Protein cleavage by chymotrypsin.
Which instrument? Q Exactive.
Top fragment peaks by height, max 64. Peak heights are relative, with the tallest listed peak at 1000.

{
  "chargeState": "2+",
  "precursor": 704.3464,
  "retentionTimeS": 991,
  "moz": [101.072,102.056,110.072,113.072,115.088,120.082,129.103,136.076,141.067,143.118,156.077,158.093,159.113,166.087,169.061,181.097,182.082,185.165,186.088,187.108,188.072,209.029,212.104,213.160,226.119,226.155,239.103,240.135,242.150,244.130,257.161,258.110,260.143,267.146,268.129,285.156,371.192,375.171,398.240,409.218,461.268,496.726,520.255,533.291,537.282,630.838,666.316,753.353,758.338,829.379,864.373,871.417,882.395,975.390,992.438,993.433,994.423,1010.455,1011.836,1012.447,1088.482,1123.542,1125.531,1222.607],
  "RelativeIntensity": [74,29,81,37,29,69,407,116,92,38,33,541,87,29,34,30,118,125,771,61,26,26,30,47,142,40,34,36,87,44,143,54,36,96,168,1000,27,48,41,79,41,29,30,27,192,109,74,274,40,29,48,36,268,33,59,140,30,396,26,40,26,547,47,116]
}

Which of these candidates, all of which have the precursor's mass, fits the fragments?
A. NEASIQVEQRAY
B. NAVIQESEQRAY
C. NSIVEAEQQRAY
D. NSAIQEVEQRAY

NAVIQESEQRAY, labeled B.

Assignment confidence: confident
Marked peaks: {"imm(Q)": 101.072, "imm(E)": 102.056, "imm(Y)": 136.076, "a2": 158.093, "b2-NH3": 169.061, "y1": 182.082, "internal VI-CO": 185.165, "b2": 186.088, "internal VI": 213.160, "internal IQ": 242.150, "a3": 257.161, "internal QE": 258.110, "b3-H2O": 267.146, "b3-NH3": 268.129, "b3": 285.156, "internal IQE": 371.192, "b4": 398.240, "y3": 409.218, "y8-H2O²⁺": 496.726, "y4-NH3": 520.255, "y4": 537.282, "y5": 666.316, "y6": 753.353, "b8": 871.417, "y7": 882.395, "y8-H2O": 992.438, "y8-NH3": 993.433, "y8": 1010.455, "y9": 1123.542, "y10": 1222.607}